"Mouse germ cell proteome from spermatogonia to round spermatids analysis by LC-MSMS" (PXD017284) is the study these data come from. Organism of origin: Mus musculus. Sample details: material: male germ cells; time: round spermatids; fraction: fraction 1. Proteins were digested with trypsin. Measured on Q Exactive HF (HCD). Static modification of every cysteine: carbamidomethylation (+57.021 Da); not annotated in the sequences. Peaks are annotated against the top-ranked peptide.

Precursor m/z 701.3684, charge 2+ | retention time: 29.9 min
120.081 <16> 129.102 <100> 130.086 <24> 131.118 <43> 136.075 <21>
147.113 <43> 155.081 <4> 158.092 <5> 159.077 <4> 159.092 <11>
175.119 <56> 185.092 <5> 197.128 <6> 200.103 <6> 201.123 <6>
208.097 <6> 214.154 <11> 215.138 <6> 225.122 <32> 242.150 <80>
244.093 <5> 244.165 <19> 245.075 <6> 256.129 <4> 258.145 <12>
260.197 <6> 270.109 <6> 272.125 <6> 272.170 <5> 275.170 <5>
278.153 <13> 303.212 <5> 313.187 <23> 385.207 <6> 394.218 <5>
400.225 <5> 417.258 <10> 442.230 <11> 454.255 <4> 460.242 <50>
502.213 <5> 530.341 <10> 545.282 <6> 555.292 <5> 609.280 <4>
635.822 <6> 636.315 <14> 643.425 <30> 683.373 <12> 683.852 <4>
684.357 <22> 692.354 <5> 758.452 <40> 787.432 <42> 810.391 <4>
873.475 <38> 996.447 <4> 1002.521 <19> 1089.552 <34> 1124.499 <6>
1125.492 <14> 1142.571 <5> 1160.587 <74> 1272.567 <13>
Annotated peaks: b_2 (242.150), y_10 (1160.587), y_1 (175.119), y_6 (758.452), y_7 (873.475), y_9 (1089.552), b_2-NH3 (225.122), y_5 (643.425), b_3 (313.187), y_8 (1002.521), y_11-NH3²⁺ (636.315), a_2 (214.154), y_3 (417.258), y_4 (530.341), internal-EN[Deamidated] (245.075), y_11-H2O²⁺ (635.822), internal-QA (200.103), y_9²⁺ (545.282), y_1-NH3 (158.092), y_10-H2O (1142.571), y_2 (303.212), internal-AS (159.077)
Best candidate: LQASEN[Deamidated]DLLNKR
Estimated probability: 99%
Could also be: none
Formula: C58H100N18O22
Precursor error: -2.6 ppm
Matched intensity: 46%
Bond coverage: 10 of 11
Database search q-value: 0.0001
Species: Mus musculus
Order not fixed by the main ion series: L1-Q2